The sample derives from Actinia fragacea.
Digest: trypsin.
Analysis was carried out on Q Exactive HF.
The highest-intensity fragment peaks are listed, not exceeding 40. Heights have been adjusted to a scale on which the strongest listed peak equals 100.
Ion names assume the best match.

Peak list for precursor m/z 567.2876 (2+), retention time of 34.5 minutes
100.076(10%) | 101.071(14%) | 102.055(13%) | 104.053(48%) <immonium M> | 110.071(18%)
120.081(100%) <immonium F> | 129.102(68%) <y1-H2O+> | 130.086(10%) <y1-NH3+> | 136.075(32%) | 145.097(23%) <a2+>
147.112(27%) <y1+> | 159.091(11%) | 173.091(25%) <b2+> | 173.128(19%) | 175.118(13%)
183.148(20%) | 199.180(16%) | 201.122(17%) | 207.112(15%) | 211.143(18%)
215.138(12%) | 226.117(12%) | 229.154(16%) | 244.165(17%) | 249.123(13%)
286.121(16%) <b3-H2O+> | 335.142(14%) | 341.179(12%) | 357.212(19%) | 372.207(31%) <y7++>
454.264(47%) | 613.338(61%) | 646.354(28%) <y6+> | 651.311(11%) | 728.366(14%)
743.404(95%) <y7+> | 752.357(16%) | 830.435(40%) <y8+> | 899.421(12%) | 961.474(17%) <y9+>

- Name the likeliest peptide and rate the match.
  - ATMSPPTGPFK	99%

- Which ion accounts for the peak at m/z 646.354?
  m/z 646.354, ion y6+, the last 6 residues (PTGPFK), charge 1+.